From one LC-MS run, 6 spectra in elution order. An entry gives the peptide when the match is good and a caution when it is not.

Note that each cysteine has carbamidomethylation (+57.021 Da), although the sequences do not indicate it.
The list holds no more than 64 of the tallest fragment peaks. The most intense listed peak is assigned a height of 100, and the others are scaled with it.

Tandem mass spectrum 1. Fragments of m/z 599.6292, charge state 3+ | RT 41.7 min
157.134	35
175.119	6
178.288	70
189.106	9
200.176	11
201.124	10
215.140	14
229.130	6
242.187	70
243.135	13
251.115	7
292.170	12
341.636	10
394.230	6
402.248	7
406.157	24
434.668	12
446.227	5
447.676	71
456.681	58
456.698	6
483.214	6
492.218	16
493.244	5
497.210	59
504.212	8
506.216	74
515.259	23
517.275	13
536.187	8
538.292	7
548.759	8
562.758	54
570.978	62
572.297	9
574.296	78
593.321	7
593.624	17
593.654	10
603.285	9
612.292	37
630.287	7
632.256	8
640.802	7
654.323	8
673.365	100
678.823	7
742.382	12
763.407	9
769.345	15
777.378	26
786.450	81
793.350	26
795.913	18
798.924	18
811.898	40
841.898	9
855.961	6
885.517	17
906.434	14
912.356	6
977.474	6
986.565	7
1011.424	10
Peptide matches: {"M[Oxidation]QAHS[Dehydrated]EETVIVGDNLR": "tentative, 40%", "M[Oxidation]QAHSE[Dehydrated]ETVIVGDNLR": "doubtful, 30%", "M[Oxidation]QAHSEE[Dehydrated]TVIVGDNLR": "doubtful, 15%"}
Same sequence; the site is what is uncertain.
Protein: Ribonucleotide monophosphatase NagD (nagD, P0AF25) | Location: 189-204
Labelled peaks (best match):
175.119  y1+
201.124  TV internal
341.636  b6++
402.248  y3+
406.157  b7++
447.676  b8-H2O++
456.681  b8++
497.210  b9-H2O++
506.216  b9++
517.275  y4+
562.758  b10++
574.296  y5+
593.624  precursor-H2O+++
603.285  b11-H2O++
612.292  b11++
640.802  b12++
673.365  y6+
786.450  y7+
885.517  y8+
912.356  b8+
986.565  y9+
1011.424  b9+

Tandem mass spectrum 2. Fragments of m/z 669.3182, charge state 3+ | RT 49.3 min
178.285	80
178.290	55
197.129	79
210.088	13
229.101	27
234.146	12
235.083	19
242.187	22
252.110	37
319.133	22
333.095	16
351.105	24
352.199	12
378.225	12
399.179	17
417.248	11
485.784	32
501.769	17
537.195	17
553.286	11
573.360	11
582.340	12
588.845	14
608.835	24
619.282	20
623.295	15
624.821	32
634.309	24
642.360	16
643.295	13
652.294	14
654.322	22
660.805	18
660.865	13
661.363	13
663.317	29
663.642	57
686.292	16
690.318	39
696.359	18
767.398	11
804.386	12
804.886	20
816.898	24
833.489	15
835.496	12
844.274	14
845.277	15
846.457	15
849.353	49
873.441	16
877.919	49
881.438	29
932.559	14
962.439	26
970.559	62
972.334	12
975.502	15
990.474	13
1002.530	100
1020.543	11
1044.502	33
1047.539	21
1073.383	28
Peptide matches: unidentified

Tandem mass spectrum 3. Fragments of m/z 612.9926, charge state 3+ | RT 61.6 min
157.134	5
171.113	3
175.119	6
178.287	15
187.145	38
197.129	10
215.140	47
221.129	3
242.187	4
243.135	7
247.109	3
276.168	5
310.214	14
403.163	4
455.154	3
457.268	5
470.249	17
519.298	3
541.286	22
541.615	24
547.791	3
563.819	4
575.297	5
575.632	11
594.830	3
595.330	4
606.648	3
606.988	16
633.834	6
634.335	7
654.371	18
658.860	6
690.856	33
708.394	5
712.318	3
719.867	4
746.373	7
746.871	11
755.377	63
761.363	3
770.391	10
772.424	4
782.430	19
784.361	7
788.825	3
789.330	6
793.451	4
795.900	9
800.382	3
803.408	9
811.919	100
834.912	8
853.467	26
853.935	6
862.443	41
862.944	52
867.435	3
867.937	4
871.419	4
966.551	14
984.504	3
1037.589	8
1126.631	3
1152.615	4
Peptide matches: {"ITIENNDALAQLAGHTR": "confident, 99%"}
Formula: C77H129N25O27 | Theoretical neutral mass: 1835.9490 Da | Protein: Fumarate and nitrate reduction regulatory protein (fnr, P0A9E7) | Location: 231-247
Labelled peaks:
175.119  y1+
187.145  a2+
197.129  b2-H2O+
215.140  b2+
243.135  IE internal
276.168  y2+
310.214  b3-H2O+
457.268  b4+
470.249  y4+
519.298  y10++
541.286  y5+
541.615  y15+++
575.297  y16+++
606.988  precursor-H2O+++
633.834  y12++
634.335  y12++ 13C
654.371  y6+
690.856  y13++
746.373  y14-H2O++
746.871  y14-H2O++ 13C
755.377  y14++
782.430  y7+
800.382  b7+
803.408  y15-NH3++
811.919  y15++
853.467  y8+
853.935  y16-NH3++
862.443  y16++
862.944  y16++ 13C
871.419  b8+
966.551  y9+
984.504  b9+
1037.589  y10+
1152.615  y11+

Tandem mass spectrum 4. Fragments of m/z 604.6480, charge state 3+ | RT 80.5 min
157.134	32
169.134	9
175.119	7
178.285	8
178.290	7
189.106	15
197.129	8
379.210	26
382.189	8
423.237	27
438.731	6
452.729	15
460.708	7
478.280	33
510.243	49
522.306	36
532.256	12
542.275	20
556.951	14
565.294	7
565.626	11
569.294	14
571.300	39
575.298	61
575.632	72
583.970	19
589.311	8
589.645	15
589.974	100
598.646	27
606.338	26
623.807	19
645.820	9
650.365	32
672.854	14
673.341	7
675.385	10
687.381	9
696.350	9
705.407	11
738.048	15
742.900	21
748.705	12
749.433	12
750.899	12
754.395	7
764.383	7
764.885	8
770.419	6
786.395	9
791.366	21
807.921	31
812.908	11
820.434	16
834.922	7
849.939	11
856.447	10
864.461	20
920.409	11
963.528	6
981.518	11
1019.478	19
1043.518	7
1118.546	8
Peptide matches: {"VPNGVSGTVIDVQVFTR and an aluminium ion in place of three protons (+23.958 Da), position not fixed by the fragments": "tentative, 40%"}
Labelled peaks:
169.134  a2+
175.119  y1+
197.129  b2+
423.237  y3+
522.306  y4+
542.275  y9-NH3++
598.646  precursor-H2O+++
650.365  y5+
673.341  y12++
749.433  y6+

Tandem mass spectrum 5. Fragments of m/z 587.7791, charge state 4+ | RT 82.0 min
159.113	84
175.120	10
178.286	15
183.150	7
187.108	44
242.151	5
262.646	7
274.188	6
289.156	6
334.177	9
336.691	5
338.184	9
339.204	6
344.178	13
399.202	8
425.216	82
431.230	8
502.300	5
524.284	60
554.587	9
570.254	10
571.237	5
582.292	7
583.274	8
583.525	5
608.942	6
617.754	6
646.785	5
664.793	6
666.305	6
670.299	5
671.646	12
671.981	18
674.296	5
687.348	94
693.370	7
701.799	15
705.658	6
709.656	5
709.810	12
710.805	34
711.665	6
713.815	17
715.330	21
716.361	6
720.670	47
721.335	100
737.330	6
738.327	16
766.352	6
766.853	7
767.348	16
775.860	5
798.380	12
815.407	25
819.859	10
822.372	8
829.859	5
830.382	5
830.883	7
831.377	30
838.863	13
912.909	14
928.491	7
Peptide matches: {"SVFPIQSYSGNSELQYVSYR, carrying an aluminium ion in place of three protons (+23.958 Da) at an undetermined site": "fairly confident, 90%"}
Protein: DNA-directed RNA polymerase subunit beta (rpoB, P0A8V4) | Location: 55-74
Labelled peaks:
159.113  a2+
175.120  y1+
187.108  b2+
242.151  IQ internal
262.646  y4++
334.177  b3+
338.184  y2+
339.204  PIQ internal
344.178  y5++
399.202  y6-H2O++
425.216  y3+
431.230  b4+
524.284  y4+
583.274  precursor-H2O++++
583.525  precursor-NH3++++
670.299  y11++
687.348  y5+
713.815  y12++
798.380  y6-NH3+
815.407  y6+
829.859  y14-H2O++
838.863  y14++
928.491  y7+

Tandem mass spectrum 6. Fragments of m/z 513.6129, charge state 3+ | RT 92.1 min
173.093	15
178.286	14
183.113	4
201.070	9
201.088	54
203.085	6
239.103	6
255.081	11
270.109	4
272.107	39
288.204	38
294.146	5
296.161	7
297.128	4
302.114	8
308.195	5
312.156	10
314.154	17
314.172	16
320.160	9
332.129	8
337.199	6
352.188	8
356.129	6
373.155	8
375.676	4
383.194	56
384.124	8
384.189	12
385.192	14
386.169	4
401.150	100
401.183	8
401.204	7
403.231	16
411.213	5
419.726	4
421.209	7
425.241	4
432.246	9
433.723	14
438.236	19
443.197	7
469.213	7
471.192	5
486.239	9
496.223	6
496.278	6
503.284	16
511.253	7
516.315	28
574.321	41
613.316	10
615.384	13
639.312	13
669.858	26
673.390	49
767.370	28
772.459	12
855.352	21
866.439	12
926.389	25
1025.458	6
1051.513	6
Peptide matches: {"GLT[Dehydrated]DAAQQVVAAVEGK": "doubtful, 20%", "GLTD[Dehydrated]AAQQVVAAVEGK": "doubtful, 15%"}
Same sequence; the site is what is uncertain.
Labelled peaks (best match):
270.109  T[Dehydrated]DA internal
294.146  LT[Dehydrated]D-H2O internal
312.156  LT[Dehydrated]D internal
337.199  y7++
383.194  LT[Dehydrated]DA internal
386.169  DAAQ internal
432.246  y4+
503.284  y5+
511.253  b6+
574.321  y6+
639.312  b7+
673.390  y7+
767.370  b8+
772.459  y8+
866.439  b9+

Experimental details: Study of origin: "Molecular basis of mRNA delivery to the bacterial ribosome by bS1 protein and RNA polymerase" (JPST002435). The sample was obtained from Escherichia coli. Experimental condition: fraction: peptide SEC fraction 10. The protein sample was treated with trypsin for digestion. Mass spectrometer Orbitrap Fusion Lumos, fragmentation HCD.